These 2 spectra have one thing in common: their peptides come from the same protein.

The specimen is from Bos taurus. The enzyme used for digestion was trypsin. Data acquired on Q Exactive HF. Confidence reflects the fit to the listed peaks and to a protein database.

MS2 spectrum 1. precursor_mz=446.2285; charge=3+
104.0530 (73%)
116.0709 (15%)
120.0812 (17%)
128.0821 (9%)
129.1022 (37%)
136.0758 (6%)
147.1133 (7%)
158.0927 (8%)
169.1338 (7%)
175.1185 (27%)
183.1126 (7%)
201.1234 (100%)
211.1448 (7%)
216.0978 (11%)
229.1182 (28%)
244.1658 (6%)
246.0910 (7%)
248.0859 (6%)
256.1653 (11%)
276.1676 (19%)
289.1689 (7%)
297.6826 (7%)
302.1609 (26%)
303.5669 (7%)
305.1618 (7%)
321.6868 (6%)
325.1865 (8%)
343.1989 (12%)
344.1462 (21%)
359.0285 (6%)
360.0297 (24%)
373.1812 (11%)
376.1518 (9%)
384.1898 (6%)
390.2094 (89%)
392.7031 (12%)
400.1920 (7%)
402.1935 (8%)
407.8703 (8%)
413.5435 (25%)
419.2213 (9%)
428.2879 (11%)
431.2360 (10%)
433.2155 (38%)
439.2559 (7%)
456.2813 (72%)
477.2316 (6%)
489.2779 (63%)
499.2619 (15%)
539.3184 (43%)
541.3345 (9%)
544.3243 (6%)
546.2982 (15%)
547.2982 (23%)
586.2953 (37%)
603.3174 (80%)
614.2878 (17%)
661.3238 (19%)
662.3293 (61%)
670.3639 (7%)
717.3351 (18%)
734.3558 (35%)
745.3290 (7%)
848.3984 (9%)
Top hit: KVDLM(ox)MNVNTR [high, 90%]; alternatively KVDLMM(ox)NVNTR [very low, 10%]
The doubt is over which residue is modified.
Peak annotations (top candidate):
* 104.0530 = immonium M
* 158.0927 = y1-NH3
* 175.1185 = y1
* 211.1448 = b2-NH3
* 216.0978 = NT internal
* 246.0910 = MN internal
* 276.1676 = y2
* 302.1609 = b5++
* 325.1865 = b3-H2O
* 343.1989 = b3
* 373.1812 = y3-NH3
* 376.1518 = DLM(ox) internal
* 390.2094 = y3
* 428.2879 = a4
* 439.2559 = b4-NH3
* 456.2813 = b4
* 489.2779 = y4
* 539.3184 = b5-CH4SO
* 586.2953 = b5-NH3
* 603.3174 = b5
* 670.3639 = b6-CH4SO
* 717.3351 = b6-NH3
* 734.3558 = b6
* 848.3984 = b7
Likely also present: DLDLGSNR, charge 2, m/z 445.22; its peaks: b2 229.1182, b3 344.1462, y4 433.2155, y5 546.2982, y6 661.3238

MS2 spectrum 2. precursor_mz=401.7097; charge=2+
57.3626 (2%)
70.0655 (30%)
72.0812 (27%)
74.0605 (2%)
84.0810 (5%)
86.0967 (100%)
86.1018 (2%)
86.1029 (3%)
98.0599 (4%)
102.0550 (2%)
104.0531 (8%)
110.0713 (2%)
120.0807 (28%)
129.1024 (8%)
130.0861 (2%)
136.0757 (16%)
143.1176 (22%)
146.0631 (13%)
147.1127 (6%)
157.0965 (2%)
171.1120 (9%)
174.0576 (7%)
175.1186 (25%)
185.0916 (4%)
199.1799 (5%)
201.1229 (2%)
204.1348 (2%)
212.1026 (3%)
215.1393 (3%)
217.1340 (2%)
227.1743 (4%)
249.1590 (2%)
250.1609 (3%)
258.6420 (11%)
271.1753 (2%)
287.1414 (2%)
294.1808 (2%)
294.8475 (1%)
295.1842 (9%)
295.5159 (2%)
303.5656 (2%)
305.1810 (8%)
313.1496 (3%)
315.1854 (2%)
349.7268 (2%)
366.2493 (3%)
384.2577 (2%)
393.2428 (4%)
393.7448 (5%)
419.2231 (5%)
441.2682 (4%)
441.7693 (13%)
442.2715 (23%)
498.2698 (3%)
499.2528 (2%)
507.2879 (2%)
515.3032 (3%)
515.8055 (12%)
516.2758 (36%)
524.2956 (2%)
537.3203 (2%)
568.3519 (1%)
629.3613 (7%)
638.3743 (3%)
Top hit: (ac)-MLPNTGK [very high, 99%]
Peak annotations:
* 70.0655 = immonium P
* 74.0605 = immonium T
* 84.0810 = immonium K-NH3
* 86.0967 = immonium L/I
* 104.0531 = immonium M
* 129.1024 = y1-H2O
* 130.0861 = y1-NH3
* 146.0631 = a1
* 147.1127 = y1
* 174.0576 = b1
* 204.1348 = y2
* 212.1026 = PN internal
* 258.6420 = y5++
* 287.1414 = b2
* 305.1810 = y3
* 313.1496 = PNT internal
* 315.1854 = y6++
* 419.2231 = y4
* 498.2698 = y5-H2O
* 499.2528 = y5-NH3
* 516.2758 = y5
* 629.3613 = y6

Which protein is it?
Hydroxysteroid dehydrogenase-like protein 2 (HSDL2, A4FUZ6).

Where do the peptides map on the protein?
MLPNTGK (1-7), KVDLMMNVNTR (117-127).

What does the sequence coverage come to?
Coverage by residue: 18 of 418 (4%).